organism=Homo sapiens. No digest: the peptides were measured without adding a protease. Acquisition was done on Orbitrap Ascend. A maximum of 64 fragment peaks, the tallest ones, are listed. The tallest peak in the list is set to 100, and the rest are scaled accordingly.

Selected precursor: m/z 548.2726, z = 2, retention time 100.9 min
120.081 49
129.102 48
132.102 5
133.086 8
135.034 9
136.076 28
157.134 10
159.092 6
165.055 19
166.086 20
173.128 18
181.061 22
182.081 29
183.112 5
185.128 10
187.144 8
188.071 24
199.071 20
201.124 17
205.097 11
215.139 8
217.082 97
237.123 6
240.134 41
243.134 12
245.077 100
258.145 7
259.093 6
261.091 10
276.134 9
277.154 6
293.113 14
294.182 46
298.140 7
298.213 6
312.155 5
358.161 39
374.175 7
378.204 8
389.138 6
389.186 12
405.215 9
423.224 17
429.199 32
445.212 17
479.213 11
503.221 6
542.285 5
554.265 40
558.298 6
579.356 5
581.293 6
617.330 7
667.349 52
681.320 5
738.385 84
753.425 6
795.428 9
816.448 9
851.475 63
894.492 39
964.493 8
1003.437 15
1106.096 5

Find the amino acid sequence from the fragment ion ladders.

Precursor: m/z 548.2726; charge: 2+; neutral mass: 1094.531 Da.

Take water plus a proton (19.018) as the start and read the y series from the C-terminus:
y1 166.086: +147.068 = F
y2 294.182: +128.096 = K
y3 423.224: +129.042 = E
y4 554.265: +131.041 = M
y5 667.349: +113.084 = L/I
y6 738.385: +71.036 = A
y7 851.475: +113.090 = L/I
Step from the final y ion to the whole peptide (MH+): 244.06 = a mass that would fit D + E

Reading the b ions from the N-terminus, with a proton (1.007) as the start:
b2 245.077: +244.070 = a mass that would fit D + E, or M(+15.99) + P
b3 358.161: +113.084 = L/I
b4 429.199: +71.038 = A
b5 542.285: +113.086 = L/I

Reading, N- to C-terminus: [gap 244.070]LALMEKF (unresolved stretches are given as masses). L = Leu or Ile.

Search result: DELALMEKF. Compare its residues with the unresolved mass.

The gap of 244.070 is DE, calculated 244.070.
The peptide's calculated mass is 1094.532 Da.

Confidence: 0.99
Fragment ions: immonium F 120.081 | int(LA-CO) 157.134 | y1 166.086 | int(LA) 185.128 | int(EL-CO) 215.139 | a2 217.082 | int(EK-H2O) 240.134 | int(EL) 243.134 | b2 245.077 | int(EK) 258.145 | int(ME) 261.091 | y2-NH3 277.154 | y2 294.182 | int(LAL) 298.213 | b3 358.161 | int(LME) 374.175 | int(MEK) 389.186 | y3-H2O 405.215 | y3 423.224 | b4 429.199 | int(ALME) 445.212 | b5 542.285 | y4 554.265 | y5 667.349 | y6 738.385 | y7 851.475